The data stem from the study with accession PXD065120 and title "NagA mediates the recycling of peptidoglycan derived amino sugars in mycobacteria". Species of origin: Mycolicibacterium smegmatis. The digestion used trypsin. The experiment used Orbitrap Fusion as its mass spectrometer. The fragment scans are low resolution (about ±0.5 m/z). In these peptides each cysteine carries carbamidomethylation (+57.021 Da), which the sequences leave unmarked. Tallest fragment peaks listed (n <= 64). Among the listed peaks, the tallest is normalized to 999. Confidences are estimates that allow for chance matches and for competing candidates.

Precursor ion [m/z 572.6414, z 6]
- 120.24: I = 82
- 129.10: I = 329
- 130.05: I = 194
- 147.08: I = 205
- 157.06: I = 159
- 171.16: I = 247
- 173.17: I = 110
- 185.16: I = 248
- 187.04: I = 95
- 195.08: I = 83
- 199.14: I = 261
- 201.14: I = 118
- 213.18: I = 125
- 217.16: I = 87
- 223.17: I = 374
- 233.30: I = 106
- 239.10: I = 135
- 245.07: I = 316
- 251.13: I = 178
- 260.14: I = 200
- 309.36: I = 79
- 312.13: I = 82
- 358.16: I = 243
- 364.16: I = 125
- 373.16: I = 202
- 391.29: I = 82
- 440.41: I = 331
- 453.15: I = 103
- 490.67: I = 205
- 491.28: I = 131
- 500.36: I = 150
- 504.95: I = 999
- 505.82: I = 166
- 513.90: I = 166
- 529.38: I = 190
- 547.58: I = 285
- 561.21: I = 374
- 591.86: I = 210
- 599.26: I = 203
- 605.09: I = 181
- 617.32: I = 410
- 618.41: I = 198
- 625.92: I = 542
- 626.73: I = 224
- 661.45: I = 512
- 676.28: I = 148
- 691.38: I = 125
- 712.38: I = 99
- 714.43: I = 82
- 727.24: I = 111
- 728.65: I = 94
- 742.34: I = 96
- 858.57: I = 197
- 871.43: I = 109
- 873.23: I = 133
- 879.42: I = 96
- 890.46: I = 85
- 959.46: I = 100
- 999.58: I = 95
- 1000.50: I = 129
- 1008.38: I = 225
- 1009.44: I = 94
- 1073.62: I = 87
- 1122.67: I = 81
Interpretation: HIEDRLDEIEALVVTHAHEDHIGAIPFLLK (0.90)
Mods: none
Elemental formula: C155H244N42O46
Precursor mass error: +0.1 ppm
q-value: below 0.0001
Protein match: Ribonuclease J (rnj, A0QVT2)
Residues: 66-95
Taxon: Mycolicibacterium smegmatis
Measured neutral mass: 3429.805 Da
Stretches of unproven order: H1-I2, E3-D7, L12-I25, P26-F27
Annotation: 129.10 (y1-H2O+), 147.08 (y1+), 187.04 (y3++), 223.17 (a2+), 251.13 (b2+), 260.14 (y2+), 309.36 (y5++), 373.16 (y3+), 440.41 (b7++), 504.95 (b8++), 561.21 (b9++), 617.32 (y5+), 618.41 (y5+ M+1), 625.92 (b10++), 661.45 (b11++), 712.38 (y6-H2O+), 858.57 (y8+ or b15-H2O++), 879.42 (b7+), 1008.38 (b8+), 1009.44 (b8+ M+1)